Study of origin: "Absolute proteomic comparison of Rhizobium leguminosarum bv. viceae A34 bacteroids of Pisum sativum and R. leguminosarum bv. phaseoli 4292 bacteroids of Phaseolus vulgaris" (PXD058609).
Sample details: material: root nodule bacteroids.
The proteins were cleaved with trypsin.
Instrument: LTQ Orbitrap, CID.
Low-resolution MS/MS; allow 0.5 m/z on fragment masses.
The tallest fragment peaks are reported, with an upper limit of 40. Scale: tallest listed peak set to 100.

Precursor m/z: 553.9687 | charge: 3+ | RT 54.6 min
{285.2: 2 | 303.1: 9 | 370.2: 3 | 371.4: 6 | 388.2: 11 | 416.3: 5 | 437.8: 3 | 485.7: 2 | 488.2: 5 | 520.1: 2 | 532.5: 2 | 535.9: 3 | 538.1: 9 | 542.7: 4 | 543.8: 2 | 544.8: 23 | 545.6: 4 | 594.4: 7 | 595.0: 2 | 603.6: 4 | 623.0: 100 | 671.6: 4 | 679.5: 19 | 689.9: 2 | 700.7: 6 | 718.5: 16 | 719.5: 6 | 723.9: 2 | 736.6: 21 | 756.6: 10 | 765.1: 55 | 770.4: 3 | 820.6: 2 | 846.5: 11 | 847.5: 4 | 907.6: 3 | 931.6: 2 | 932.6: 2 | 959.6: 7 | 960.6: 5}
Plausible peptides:
1) MGNIGVLTGSQGEIRK [0.99]
Modified residues: none | Molecular formula: C69H122N22O23S | Calculated mass: 1658.8774 Da | Mass error: +4.1 ppm | Share of listed intensity explained: 65% | Cleavages seen: 6 of 15 | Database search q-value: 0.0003 | Order taken from the database: N3-G5, G9-K16
Fragment ions: 303.1 -> b3 or y2 | 388.2 -> a4 | 437.8 -> y8 2+ | 488.2 -> y9 2+ | 544.8 -> y10 2+ | 594.4 -> y11 2+ | 623.0 -> y12 2+ or b13 2+ | 679.5 -> y13 2+ or b14 2+ | 736.6 -> y14 2+ | 765.1 -> y15 2+